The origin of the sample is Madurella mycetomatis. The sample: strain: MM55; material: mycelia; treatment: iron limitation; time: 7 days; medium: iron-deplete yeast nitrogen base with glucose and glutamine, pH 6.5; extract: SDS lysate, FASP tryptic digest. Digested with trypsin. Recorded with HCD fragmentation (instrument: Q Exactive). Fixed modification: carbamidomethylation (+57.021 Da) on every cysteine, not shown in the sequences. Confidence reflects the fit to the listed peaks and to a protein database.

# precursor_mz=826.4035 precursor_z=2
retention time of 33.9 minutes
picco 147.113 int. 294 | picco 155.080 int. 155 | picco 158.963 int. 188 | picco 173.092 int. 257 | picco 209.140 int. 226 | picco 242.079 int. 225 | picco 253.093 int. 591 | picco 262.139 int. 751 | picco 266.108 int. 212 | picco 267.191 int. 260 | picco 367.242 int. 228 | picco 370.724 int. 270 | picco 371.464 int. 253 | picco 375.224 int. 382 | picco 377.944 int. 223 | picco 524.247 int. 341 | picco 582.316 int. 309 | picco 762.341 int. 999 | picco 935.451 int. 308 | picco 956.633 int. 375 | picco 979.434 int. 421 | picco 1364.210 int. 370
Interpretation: ATVHDYEYAGAVLDK
Match confidence: fairly high
Calculated monoisotopic mass: 1650.7890 Da
Precursor error: +2.1 ppm
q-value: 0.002
Protein match: Ribosome-associated complex subunit SSZ1 (MMYC01_204922, A0A175W4I8)
Protein positions: 236-250
Species: Madurella mycetomatis
Cleavage: one end was not made by the enzyme
Peak assignments:
m/z 147.11: y1+
m/z 155.08: b2-H2O+
m/z 173.09: b2+
m/z 262.14: y2+
m/z 375.22: y3+
m/z 524.25: b5+